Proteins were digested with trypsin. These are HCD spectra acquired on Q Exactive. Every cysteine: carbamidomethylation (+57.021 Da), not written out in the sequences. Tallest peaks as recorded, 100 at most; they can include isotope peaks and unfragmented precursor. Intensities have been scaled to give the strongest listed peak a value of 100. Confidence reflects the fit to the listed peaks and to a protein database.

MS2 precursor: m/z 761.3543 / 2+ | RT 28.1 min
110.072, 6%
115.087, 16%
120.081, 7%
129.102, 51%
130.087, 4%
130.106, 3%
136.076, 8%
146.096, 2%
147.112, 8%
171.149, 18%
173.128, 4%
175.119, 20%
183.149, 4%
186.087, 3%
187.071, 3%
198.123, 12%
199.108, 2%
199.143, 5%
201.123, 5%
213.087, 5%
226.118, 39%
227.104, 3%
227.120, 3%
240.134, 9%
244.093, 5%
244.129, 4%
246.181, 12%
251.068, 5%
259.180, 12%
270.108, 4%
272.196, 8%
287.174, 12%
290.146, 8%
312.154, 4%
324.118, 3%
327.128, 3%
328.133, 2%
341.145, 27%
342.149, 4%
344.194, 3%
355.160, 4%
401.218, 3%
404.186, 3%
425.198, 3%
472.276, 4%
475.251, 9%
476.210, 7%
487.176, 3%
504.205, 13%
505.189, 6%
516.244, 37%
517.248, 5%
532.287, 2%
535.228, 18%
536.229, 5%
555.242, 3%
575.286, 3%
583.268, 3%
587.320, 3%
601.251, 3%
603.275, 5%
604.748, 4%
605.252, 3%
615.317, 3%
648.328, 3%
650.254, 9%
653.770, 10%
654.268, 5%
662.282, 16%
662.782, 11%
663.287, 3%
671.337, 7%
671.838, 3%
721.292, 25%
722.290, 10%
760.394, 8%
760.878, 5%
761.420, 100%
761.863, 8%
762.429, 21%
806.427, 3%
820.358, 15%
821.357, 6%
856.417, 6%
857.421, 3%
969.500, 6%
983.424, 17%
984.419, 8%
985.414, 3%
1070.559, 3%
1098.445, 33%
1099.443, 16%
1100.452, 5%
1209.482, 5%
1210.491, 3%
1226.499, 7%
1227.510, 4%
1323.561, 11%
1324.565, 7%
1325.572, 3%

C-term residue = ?
R, that is, arginine.

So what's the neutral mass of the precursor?
A neutral mass of 1520.694 Da follows from (m/z − 1.00728) × 2.

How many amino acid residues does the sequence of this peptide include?
Residue count: 13.

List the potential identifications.
VVPQDYVAN[+0.9840]MNDR
Confidence: confident
Alternative assignments: nothing close

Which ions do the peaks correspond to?
y1 (175.119); y2 (290.146); y3 (404.186); y4 (535.228); y5 (650.254); y6 (721.292); y7 (820.358); y8 (983.424); y9 (1098.445); y10 (1226.499); y11 (1323.561); y11 2+ (662.282); b2 (199.143); y10-NH3 (1209.482); y10-H2O 2+ (604.748); y11-NH3 2+ (653.770); a2 (171.149); int. PQD (341.145); int. PQDY (504.205); int. PQDYV (603.275); immonium Y (136.076); int. PQD 13C (342.149); y4 13C (536.229); y10-H2O 2+ 13C (605.252); y11-NH3 2+ 13C (654.268); y11 2+ 13C (662.782); y11 2+ 13C2 (663.287); y6 13C (722.290); y7 13C (821.357); y8 13C (984.419); y8 13C2 (985.414); y9 13C (1099.443); y9 13C2 (1100.452); y10-NH3 13C (1210.491); y10 13C (1227.510); y11 13C (1324.565); y11 13C2 (1325.572)

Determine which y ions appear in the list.
y1, y2, y3, y4, y5, y6, y7, y8, y9, y10 and y11.

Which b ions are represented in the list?
b2.

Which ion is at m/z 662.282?
What appears at m/z 662.282 is y11 2+, namely the last 11 residues (PQDYVANMNDR), charge 2+.

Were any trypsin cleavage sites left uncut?
None.